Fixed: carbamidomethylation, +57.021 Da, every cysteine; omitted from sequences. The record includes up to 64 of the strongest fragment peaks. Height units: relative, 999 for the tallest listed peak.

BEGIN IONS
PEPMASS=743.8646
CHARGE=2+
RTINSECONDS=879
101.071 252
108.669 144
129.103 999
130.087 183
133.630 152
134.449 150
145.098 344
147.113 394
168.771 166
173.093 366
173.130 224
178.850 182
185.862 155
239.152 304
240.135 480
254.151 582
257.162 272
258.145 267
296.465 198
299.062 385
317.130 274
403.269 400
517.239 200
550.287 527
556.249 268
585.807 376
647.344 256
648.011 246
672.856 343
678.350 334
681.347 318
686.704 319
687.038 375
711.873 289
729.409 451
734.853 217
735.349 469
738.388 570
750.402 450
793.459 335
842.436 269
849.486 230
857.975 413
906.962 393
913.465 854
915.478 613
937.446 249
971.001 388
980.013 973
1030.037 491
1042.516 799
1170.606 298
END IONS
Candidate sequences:
1. MGQKEYSIGTGSTK (0.99)
Intensity explained: 39%
Cleavages seen: 7 of 13
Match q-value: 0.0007
From protein: Interferon-induced, double-stranded RNA-activated protein kinase (EIF2AK2, P19525)
Position in protein: 137-150
Species: Homo sapiens
Ion assignments: Imm-Q at 101.07 | y1-H2O at 129.10 | y1-NH3 at 130.09 | y1 at 147.11 | internal-SIG-H2O at 240.14 | internal-SIG at 258.15 | b3 at 317.13 | y6 at 550.29 | y11++ at 585.81 | y13++ at 678.35 | parent-H2O++ at 734.85 | parent-NH3++ at 735.35 | y8 at 750.40 | y9 at 913.47 | b8 at 937.45 | y10 at 1042.52 | y11 at 1170.61

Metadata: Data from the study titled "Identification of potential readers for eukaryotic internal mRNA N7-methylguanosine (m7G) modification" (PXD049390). Sample: Homo sapiens. The digestion used trypsin. Instrument = Orbitrap Fusion Lumos.